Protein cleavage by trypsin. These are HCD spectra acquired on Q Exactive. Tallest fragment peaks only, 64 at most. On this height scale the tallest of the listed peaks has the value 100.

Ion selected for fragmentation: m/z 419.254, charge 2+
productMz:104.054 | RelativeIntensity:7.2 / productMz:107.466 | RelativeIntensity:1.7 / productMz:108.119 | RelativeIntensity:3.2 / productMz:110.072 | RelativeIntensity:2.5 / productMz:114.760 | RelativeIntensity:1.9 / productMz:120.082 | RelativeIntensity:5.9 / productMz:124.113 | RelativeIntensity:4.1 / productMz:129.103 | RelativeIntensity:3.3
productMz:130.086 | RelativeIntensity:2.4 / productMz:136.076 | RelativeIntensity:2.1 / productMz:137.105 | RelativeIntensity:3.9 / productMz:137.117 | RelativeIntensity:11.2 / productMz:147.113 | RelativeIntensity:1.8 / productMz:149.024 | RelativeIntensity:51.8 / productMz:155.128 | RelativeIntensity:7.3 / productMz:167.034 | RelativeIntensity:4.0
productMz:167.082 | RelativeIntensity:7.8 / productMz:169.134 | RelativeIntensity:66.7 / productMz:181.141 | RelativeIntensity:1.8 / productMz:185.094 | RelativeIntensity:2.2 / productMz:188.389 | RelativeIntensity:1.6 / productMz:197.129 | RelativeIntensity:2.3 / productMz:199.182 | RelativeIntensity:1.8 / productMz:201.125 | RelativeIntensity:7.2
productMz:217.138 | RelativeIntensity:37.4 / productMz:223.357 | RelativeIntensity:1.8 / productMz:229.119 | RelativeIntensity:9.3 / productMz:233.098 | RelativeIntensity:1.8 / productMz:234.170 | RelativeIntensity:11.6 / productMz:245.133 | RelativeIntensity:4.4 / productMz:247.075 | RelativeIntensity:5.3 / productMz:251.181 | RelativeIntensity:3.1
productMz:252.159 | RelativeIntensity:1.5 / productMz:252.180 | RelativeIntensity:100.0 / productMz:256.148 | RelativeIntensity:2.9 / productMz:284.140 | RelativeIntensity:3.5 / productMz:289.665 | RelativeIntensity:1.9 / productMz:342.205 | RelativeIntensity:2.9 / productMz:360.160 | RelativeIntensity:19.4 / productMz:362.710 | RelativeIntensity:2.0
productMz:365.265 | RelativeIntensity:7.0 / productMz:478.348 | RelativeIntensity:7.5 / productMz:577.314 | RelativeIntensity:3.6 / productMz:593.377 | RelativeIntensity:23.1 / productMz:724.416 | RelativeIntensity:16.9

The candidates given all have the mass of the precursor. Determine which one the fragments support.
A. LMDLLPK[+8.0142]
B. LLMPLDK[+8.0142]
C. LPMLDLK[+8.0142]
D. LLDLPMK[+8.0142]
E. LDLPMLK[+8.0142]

Best fit: A
The matched b and y ions number 9 for A, 3 for B, 3 for C, 4 for D and 5 for E.

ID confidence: 95%
Labelled peaks: 104.054 [Imm-M]; 137.117 [y1-H2O]; 155.128 [y1]; 201.125 [internal DL-CO]; 217.138 [a2]; 229.119 [internal DL]; 234.170 [y2-H2O]; 245.133 [b2]; 247.075 [internal MD]; 252.180 [y2]; 342.205 [internal DLL]; 360.160 [b3]; 362.710 [y6++]; 365.265 [y3]; 478.348 [y4]; 593.377 [y5]; 724.416 [y6]